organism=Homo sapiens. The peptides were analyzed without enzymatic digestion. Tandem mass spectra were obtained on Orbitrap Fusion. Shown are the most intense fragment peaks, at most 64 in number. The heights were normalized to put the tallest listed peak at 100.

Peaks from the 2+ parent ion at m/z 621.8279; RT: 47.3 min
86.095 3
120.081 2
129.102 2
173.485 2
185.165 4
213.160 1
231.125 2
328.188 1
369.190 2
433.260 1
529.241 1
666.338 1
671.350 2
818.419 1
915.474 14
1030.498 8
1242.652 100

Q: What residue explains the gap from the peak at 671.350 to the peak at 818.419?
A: The spacing comes out at 147.069. That corresponds to phenylalanine (F), residue mass 147.068.

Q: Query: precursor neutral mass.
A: The value is 1241.641 Da, the product of (m/z − 1.00728) and 2.

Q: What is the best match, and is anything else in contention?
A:
- IVDPFSSKHNV	99%

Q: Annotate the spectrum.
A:
369.19,y3
671.35,y6
818.42,y7
915.47,y8
1030.50,y9
213.16,b2
328.19,b3
185.17,a2
1242.65,parent
86.10,immonium L/I
120.08,immonium F

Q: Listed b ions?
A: b2 and b3.

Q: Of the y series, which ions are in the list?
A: y3, y6, y7, y8 and y9.

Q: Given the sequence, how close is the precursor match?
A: The theoretical value, m/z 621.8275, yields a relative error of +0.7 ppm.

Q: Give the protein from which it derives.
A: Structural maintenance of chromosomes protein 3 (SMC3, Q9UQE7), residues 19 to 29.